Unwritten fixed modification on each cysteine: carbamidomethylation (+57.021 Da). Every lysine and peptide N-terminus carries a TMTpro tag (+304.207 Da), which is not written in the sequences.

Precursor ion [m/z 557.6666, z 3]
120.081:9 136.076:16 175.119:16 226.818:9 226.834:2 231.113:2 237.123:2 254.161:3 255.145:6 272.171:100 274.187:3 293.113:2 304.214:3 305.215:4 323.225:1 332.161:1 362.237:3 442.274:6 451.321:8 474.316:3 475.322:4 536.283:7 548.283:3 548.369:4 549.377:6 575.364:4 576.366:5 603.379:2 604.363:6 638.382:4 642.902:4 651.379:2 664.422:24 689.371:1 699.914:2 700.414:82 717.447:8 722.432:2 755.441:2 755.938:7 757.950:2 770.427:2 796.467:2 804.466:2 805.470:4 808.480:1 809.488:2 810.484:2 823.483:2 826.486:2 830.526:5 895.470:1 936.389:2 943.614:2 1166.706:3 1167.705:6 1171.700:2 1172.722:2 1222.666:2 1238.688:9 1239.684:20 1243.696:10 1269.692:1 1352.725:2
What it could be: {"GLEIILQGRDPR": "confident, 99%"}
Formula: C67[13C]7H128N20[15N]2O21 | Precursor error: -1.2 ppm | Share of listed intensity explained: 53% | Bond coverage: 9 of 11 | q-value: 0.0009 | Observed mass: 1669.978 Da | Residues whose order the peaks leave open: Q7-R9
Peak identities: y2 (272.17) | b10²⁺ (700.41) | y1 (175.12) | b4 (717.45) | b3 (604.36) | y2-NH3 (255.15) | b5 (830.53) | a3 (576.37) | b2 (475.32) | b9²⁺ (642.90) | intact tag (305.22) | y2-H2O (254.16) | b1 (362.24) | b6 (943.61)

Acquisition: The peptides come from proteins digested with trypsin. The instrument used was Orbitrap Fusion Lumos.